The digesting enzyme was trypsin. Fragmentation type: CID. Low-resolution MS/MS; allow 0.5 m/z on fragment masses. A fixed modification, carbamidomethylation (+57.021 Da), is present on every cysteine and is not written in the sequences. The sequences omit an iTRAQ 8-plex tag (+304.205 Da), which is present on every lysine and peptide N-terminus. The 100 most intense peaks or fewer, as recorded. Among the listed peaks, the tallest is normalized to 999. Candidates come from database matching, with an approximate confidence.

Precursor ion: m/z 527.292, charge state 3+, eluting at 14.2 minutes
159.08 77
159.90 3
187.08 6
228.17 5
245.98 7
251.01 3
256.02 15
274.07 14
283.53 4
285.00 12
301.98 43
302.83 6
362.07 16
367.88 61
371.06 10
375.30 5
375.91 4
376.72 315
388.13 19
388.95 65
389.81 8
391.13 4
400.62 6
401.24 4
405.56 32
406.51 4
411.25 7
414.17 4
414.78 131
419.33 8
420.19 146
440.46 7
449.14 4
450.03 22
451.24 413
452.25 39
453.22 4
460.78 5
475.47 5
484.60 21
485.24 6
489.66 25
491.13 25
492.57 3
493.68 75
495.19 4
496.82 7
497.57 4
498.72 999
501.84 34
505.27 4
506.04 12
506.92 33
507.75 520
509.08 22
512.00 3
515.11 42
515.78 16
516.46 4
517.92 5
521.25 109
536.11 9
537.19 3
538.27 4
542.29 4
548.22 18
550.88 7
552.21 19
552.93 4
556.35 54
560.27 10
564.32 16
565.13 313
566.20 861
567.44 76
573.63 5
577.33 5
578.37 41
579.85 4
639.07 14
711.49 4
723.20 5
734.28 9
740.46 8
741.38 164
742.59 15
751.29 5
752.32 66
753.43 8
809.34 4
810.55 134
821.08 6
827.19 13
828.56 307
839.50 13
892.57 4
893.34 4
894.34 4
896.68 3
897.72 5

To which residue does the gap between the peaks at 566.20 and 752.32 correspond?
A difference of 186.12 is observed; it matches tryptophan (W), residue mass 186.08.

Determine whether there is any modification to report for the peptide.
No, there is none to report.

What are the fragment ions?
451.24 -> y1 | 566.20 -> y2 | 752.32 -> y3 | 376.72 -> y3 2+ | 420.19 -> y4 2+ | 501.84 -> y5 2+ | 491.13 -> b2 | 578.37 -> b3 | 741.38 -> b4 | 828.56 -> b5 | 414.78 -> b5 2+ | 507.75 -> b6 2+ | 565.13 -> b7 2+ | 810.55 -> b5-H2O | 498.72 -> b6-H2O 2+ | 556.35 -> b7-H2O 2+ | 521.25 -> prec-H2O 3+ | 159.08 -> imm(W) | 452.25 -> y1 M+1 | 753.43 -> y3 M+1

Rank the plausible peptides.
SVSYSWDK
Match confidence: 99%

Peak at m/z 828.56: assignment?
m/z 828.56 is assigned as b5, that is, the first 5 residues (SVSYS), charge 1+.

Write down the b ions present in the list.
b2, b3, b4, b5, b6 and b7.

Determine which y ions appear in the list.
y1, y2, y3, y4 and y5.

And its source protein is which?
Heat shock protein homolog SSE1 (SSE1, P32589), residues 401 to 408.